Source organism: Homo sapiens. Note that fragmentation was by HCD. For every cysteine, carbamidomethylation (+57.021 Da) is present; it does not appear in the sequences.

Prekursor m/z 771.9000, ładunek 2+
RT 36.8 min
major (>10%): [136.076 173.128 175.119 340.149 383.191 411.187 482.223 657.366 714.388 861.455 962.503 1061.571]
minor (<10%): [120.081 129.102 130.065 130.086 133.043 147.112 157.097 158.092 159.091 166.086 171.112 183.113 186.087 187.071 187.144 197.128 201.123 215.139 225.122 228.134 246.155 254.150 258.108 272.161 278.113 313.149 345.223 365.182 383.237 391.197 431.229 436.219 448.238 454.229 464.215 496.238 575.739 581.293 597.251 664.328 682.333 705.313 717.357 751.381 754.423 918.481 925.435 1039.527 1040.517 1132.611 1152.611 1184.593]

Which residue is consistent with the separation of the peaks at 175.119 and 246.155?
They sit 71.036 apart, and that matches alanine (A) (residue mass 71.037).

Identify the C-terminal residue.
R, arginine.

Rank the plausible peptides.
[Gln->pyro-Glu]-QLDAAVTFGPSQVAR - confident

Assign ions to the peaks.
411.187 is b4, 962.503 is y9, 482.223 is b5, 714.388 is y7, 861.455 is y8, 340.149 is b3, 1061.571 is y10, 383.191 is a4, 657.366 is y6, 175.119 is y1, 173.128 is int. VT-CO, 664.328 is b7-H2O, 201.123 is int. VT, 120.081 is immonium F, 581.293 is b6, 225.122 is b2, 246.155 is y2, 682.333 is b7, 1132.611 is y11, 454.229 is a5, 254.150 is int. AVT-H2O, 345.223 is y3, 272.161 is int. AVT, 197.128 is a2, 171.112 is int. AV, 258.108 is int. DAA, 187.071 is int. DA, 183.113 is int. VT-H2O, 228.134 is int. QV, 313.149 is int. PSQ, 464.215 is b5-H2O, 431.229 is y8++, 158.092 is y1-NH3

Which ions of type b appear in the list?
b2, b3, b4, b5, b6 and b7.

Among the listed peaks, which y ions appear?
y1, y2, y3, y6, y7, y8, y9, y10 and y11.

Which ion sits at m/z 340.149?
m/z 340.149 is identified as b3, representing the first 3 residues (QLD), charge 1+.

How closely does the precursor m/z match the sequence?
That is an error of +1.1 ppm, since the calculated m/z is 771.8992.